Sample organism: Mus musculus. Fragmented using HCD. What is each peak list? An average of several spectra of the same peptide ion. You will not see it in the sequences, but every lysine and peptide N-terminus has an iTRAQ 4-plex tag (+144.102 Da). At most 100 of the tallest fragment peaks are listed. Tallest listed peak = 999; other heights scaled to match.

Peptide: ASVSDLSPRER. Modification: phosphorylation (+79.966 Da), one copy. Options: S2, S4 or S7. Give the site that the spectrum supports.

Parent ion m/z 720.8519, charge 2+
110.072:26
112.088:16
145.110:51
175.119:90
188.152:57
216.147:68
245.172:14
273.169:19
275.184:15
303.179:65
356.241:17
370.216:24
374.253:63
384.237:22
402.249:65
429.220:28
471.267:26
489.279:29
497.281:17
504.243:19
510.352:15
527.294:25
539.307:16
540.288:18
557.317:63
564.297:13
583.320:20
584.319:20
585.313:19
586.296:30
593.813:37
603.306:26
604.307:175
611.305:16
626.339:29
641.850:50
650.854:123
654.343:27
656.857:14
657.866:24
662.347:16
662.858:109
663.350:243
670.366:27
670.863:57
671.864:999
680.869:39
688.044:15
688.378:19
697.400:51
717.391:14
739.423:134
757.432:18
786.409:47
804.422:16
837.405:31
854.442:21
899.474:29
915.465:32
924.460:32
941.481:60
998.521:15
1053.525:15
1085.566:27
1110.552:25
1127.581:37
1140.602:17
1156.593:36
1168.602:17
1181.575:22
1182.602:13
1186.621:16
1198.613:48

The ions b4 at 489.279, b5 at 604.307 and y6 at 837.405 fit S7 and not S4. Evidence: b2 at 303.179, b3 at 402.249 and b5 at 604.307. Fits S7. Does not fit S2. The modification is on S7: ASVSDLS[Phospho]PRER.

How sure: very strong
Peak identities: [(175.119, "y1 +R"), (557.317, "y4 +PRE"), (837.405, "y6 +LS[Phospho]"), (216.147, "b1 +A"), (303.179, "b2 +S"), (402.249, "b3 +V"), (489.279, "b4 +S"), (604.307, "b5 +D"), (717.391, "b6 +L"), (539.307, "y4-H2O"), (540.288, "y4-NH3"), (626.339, "y5-H3PO4"), (739.423, "y6-H3PO4"), (370.216, "y6-H3PO4²⁺"), (854.442, "y7-H3PO4"), (941.481, "y8-H3PO4"), (1127.581, "y10-H3PO4"), (564.297, "y10-H3PO4²⁺"), (384.237, "b3-H2O"), (471.267, "b4-H2O"), (586.296, "b5-H2O"), (786.409, "b7-H3PO4"), (1168.602, "b10-H3PO4"), (188.152, "a1"), (275.184, "a2"), (374.253, "a3"), (671.864, "precursor-H3PO4²⁺"), (112.088, "R-NH3 immonium"), (145.110, "cleaved tag")]